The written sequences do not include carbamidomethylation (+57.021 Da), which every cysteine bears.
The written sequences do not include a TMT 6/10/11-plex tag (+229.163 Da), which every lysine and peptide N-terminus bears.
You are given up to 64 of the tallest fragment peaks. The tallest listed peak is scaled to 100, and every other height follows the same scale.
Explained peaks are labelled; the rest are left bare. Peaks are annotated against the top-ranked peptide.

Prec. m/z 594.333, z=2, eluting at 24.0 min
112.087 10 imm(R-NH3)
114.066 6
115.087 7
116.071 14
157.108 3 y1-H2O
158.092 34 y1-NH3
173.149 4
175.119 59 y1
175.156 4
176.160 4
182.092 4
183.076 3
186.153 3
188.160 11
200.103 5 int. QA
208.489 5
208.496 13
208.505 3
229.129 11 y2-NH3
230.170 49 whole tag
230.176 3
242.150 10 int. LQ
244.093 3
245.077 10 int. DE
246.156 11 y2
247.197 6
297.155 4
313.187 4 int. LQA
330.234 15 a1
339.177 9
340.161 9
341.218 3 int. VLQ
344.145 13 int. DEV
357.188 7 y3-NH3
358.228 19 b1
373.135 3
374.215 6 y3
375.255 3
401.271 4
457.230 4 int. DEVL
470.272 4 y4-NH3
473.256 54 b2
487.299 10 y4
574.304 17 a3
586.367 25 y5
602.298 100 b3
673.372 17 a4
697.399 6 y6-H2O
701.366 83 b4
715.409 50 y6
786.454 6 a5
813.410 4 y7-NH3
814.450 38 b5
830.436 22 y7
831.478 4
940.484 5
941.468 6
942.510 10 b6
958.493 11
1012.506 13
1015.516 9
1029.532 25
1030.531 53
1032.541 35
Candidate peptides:
1. QDEVLQAR (0.99)
Molecular formula: C47[13C]4H87N14[15N]O17
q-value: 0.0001
Protein: Myosin-14 (MYH14, Q7Z406)
Measured neutral mass: 1186.651 Da
Order not shown by the fragments: none

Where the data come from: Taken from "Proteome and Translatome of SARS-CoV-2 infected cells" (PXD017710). The sample was prepared from Homo sapiens. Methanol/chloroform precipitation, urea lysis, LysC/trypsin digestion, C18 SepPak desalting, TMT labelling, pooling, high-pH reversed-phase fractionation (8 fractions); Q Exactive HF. Sample details: run type: fraction series; material: cells; fraction: 1. The digestion used trypsin. Run on Q Exactive HF, fragmented with HCD.